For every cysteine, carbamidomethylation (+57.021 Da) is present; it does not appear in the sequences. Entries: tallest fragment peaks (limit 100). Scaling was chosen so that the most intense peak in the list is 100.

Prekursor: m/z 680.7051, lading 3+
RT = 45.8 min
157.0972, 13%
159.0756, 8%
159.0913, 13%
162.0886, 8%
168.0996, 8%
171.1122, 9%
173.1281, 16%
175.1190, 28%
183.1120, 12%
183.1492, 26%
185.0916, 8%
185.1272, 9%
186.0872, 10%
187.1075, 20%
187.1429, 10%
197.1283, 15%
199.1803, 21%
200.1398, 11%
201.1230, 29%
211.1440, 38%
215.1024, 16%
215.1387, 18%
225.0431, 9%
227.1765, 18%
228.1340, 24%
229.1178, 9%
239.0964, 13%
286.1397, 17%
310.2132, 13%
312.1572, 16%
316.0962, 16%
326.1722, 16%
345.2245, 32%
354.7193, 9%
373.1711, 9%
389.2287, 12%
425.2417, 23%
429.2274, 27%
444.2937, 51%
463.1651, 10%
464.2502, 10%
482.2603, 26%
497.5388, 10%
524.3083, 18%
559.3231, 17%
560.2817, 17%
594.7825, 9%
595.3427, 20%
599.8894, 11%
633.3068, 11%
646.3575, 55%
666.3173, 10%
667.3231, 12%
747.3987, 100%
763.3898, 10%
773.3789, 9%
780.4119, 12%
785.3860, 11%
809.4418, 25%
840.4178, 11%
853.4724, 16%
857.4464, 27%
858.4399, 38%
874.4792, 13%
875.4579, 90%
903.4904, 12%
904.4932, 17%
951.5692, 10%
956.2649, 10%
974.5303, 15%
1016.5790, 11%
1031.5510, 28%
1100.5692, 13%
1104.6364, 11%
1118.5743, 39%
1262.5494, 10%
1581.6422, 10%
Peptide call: VDPLVGDLLSGVQTSDVGIR
Conf.: 99%
Modified residues: none
Elemental formula: C88H150N24O31
Explained intensity: 70%
Order not shown by the fragments: V1-D2, G6-L8, G18-I19
Identified fragments: {"157.0972": "internal VG", "171.1122": "internal GI", "173.1281": "internal LS-CO", "175.1190": "y(1)", "183.1120": "internal LS-H2O", "183.1492": "internal PL-CO", "187.1075": "a(2)", "199.1803": "internal LL-CO", "200.1398": "internal VQ-CO", "201.1230": "internal LS", "211.1440": "internal PL", "215.1024": "b(2)", "227.1765": "internal LL", "228.1340": "internal VQ", "229.1178": "internal DL", "286.1397": "internal GDL", "310.2132": "internal PLV", "312.1572": "b(3)", "326.1722": "internal DPL", "345.2245": "y(3)", "425.2417": "b(4)", "429.2274": "y(8)-H2O^2", "444.2937": "y(4)", "482.2603": "internal PLVGD", "524.3083": "b(5)", "559.3231": "y(5)", "595.3427": "internal PLVGDL", "646.3575": "y(6)", "747.3987": "y(7)", "809.4418": "b(8)", "857.4464": "y(8)-H2O", "858.4399": "y(8)-NH3", "875.4579": "y(8)", "904.4932": "y(18)-H2O^2", "974.5303": "y(9)", "1031.5510": "y(10)", "1100.5692": "y(11)-H2O", "1118.5743": "y(11)"}

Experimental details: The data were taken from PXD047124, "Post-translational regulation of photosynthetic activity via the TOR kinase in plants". Species of origin: Nicotiana benthamiana. Experimental condition: material: leaf; treatment: biotin labelling; time: 30 min; extract: streptavidin enrichment of biotinylated proteins. Digest: trypsin. Tandem mass spectra were obtained on Q Exactive by means of HCD fragmentation.